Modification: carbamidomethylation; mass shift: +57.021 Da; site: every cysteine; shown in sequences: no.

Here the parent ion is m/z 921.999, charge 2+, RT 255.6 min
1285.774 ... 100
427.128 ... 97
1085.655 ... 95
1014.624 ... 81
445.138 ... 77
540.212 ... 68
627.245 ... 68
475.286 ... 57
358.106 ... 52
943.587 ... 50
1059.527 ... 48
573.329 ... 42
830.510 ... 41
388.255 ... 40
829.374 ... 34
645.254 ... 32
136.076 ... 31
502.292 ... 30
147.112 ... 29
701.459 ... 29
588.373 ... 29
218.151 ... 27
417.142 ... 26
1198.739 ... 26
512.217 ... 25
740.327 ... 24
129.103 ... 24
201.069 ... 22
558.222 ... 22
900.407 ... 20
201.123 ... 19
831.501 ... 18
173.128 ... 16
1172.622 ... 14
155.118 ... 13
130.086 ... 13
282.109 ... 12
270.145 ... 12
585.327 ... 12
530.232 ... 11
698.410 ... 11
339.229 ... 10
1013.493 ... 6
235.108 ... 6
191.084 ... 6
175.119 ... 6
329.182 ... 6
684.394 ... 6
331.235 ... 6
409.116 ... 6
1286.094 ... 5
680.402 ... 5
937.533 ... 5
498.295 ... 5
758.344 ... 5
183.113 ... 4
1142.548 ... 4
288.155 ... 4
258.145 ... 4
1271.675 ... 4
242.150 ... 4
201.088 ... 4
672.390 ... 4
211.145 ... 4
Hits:
* [Gln->pyro-Glu]-QDMSISLAALELLSGLAK 0.99
Mods: cyclisation to pyroglutamate on the N-terminus; Intensity explained: 76%; Backbone bonds with an ion: 15 of 17; Organism: Homo sapiens; Residues the ladder does not order: Q1-M3
Peaks accounted for: 129.103 = y1-18 | 130.086 = y1-17 | 147.112 = y1 | 201.123 = y2-17 | 218.151 = y2 | 242.150 = int GLA | 258.145 = int LSG | 270.145 = int SIS-18 | 288.155 = int SIS | 329.182 = int SGLA | 331.235 = y3 | 358.106 = b3 | 388.255 = y4 | 417.142 = a4 | 427.128 = b4-18 | 445.138 = b4 | 475.286 = y5 | 540.212 = b5-18 | 558.222 = b5 | 588.373 = y6 | 627.245 = b6-18 | 645.254 = b6 | 701.459 = y7 | 740.327 = b7-18 | 758.344 = b7 | 829.374 = b8 | 830.510 = y8 | 900.407 = b9 | 943.587 = y9 | 1013.493 = b10 | 1014.624 = y10 | 1085.655 = y11 | 1142.548 = b11 | 1198.739 = y12 | 1285.774 = y13

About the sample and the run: The material is from Homo sapiens. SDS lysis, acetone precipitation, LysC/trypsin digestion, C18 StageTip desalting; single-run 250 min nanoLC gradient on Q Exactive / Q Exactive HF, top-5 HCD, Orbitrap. Conditions of this sample: material: high-grade serous ovarian tumour tissue; clinical group: high-grade serous ovarian cancer. Proteins were cut into peptides with trypsin. Acquired with HCD fragmentation.